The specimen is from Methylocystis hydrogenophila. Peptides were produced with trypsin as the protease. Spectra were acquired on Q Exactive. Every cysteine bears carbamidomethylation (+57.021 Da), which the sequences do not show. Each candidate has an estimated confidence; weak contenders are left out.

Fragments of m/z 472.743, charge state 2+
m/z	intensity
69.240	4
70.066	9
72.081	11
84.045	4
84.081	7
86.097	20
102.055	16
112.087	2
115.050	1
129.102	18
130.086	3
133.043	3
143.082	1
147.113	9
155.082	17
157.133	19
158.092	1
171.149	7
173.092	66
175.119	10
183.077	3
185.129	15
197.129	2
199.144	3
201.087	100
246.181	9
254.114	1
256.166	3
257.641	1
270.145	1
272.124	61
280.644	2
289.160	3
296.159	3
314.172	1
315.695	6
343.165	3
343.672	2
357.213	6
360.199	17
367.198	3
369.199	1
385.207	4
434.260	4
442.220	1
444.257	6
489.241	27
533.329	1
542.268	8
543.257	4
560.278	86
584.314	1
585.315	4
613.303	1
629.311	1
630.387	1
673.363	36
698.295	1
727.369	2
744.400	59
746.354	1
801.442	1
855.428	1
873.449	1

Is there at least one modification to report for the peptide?
No modification to report.

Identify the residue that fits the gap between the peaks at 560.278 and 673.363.
A residue mass of 113.084, that of leucine or isoleucine (L/I), matches the observed gap of 113.085.

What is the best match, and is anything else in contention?
AEALAEANR - very high

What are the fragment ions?
201.087 b2+
560.278 y5+
173.092 a2+
272.124 b3+
744.400 y7+
673.363 y6+
489.241 y4+
86.097 Imm-L/I
157.133 internal AL-CO
360.199 y3+
102.055 Imm-E
185.129 internal AL
175.119 y1+
542.268 y5-H2O+
357.213 a4+
543.257 y5-NH3+
84.045 Imm-E-H2O
385.207 b4+
289.160 y2+
256.166 internal ALA
183.077 b2-H2O+
367.198 b4-H2O+
296.159 internal EAL-H2O
280.644 y5++
727.369 y7-NH3+
112.087 Imm-R-NH3
873.449 y8+
314.172 internal EAL
855.428 y8-H2O+
254.114 b3-H2O+
158.092 y1-NH3+

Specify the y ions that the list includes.
y1, y2, y3, y4, y5, y6, y7 and y8.

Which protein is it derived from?
Bacteriophage N4 adsorption protein A (F7D13_05870, A0ABX6EQU7, Methylocystis rosea), residues 452 to 460; it is shared, with other genes numbering 1.

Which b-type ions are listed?
b2, b3 and b4.